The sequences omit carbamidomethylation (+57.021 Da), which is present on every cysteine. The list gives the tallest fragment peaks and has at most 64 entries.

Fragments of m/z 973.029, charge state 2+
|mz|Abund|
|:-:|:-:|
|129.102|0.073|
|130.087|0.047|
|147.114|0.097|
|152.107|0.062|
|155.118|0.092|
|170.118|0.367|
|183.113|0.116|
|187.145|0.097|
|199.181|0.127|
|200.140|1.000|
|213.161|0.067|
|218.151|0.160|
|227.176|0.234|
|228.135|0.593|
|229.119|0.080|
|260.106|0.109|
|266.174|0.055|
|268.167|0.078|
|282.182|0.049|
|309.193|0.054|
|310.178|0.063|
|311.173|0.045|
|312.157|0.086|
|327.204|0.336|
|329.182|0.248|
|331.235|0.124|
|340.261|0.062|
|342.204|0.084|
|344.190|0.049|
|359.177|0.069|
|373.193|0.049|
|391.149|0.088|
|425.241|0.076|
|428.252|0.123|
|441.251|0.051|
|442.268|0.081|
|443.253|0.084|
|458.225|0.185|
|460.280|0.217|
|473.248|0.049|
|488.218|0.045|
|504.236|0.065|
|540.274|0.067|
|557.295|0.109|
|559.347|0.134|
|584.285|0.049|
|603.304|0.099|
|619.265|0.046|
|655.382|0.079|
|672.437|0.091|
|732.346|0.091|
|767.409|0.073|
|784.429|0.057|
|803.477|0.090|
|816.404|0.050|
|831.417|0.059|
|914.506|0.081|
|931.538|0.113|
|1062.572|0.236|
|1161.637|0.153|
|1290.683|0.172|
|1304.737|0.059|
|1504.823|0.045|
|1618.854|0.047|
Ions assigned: y(1)-H2O = 129.102, y(1)-NH3 = 130.087, y(1) = 147.114, a(2) = 200.140, LV internal = 213.161, y(2) = 218.151, b(2) = 228.135, EV internal = 229.119, MQ internal = 260.106, b(3)-H2O = 309.193, b(3)-NH3 = 310.178, b(3) = 327.204, NK(+86.04) internal = 329.182, y(3) = 331.235, LVE internal = 342.204, VMQ internal = 359.177, QML internal = 373.193, MQM internal = 391.149, VNK(+86.04) internal = 428.252, b(4) = 441.251, y(4)-H2O = 442.268, y(4)-NH3 = 443.253, NK(+86.04)E internal = 458.225, y(4) = 460.280, MLVE internal = 473.248, EVMQ internal = 488.218, MQML internal = 504.236, VNK(+86.04)E internal = 557.295, y(5) = 559.347, b(5) = 655.382, y(6) = 672.437, b(6)-NH3 = 767.409, b(6) = 784.429, y(7) = 803.477, y(8)-NH3 = 914.506, y(8) = 931.538, y(9) = 1062.572, y(10) = 1161.637, y(11) = 1290.683, y(12) = 1504.823, y(13) = 1618.854
Candidate: NLVNK(+86.04)EVMQMLVELAK
Certainty: highly likely, 90%
Other contenders: -
PTMs: hydroxyisobutyrylation on K5 | Share of listed intensity explained: 73% | Backbone bonds with an ion: 14 of 15 | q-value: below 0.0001 | Observed mass: 1944.043 Da | Stretches of unproven order: N1-L2

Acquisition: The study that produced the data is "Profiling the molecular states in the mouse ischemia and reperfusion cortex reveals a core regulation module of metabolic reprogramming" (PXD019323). The sample analysed here came from Mus musculus. Cleavage enzyme: trypsin. The fragmentation method was HCD, and the measurements were made on Q Exactive Plus.